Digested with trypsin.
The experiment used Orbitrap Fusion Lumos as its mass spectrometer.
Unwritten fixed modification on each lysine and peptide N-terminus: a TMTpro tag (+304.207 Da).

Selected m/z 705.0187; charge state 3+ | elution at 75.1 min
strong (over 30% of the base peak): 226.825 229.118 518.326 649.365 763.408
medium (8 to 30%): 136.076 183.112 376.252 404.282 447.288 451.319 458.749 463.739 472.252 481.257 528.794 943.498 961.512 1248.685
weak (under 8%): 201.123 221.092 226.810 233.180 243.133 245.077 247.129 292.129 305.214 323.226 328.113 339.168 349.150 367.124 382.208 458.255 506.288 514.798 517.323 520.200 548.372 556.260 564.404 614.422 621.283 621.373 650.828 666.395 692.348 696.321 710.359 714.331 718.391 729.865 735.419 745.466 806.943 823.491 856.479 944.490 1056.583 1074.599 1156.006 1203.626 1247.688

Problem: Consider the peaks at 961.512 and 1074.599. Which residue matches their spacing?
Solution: It works out to 113.087, which fits leucine or isoleucine (L/I) (residue mass 113.084).

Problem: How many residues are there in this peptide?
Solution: A total of 17 residues.

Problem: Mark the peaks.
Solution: 247.129 (y(2) +EV), 556.260 (y(15)³⁺), 376.252 (b(1) +A), 447.288 (b(2) +A), 518.326 (b(3) +A), 649.365 (b(4) +M), 763.408 (b(5) +N), 961.512 (b(7) +PT), 1074.599 (b(8) +L), 1203.626 (b(9) +E), 229.118 (y(2)-H2O), 943.498 (b(7)-H2O), 944.490 (b(7)-NH3), 1056.583 (b(8)-H2O), 621.373 (a(4)), 735.419 (a(5)), 221.092 (GY internal), 243.133 (LE internal), 245.077 (ED internal), 292.129 (YQ internal), 349.150 (GYQ internal), 136.076 (Imm-Y), 305.214 (intact tag)

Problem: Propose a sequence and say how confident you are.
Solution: AAAMNPTLEDTGYQVEV
Confidence: 99%
Other candidates: n/a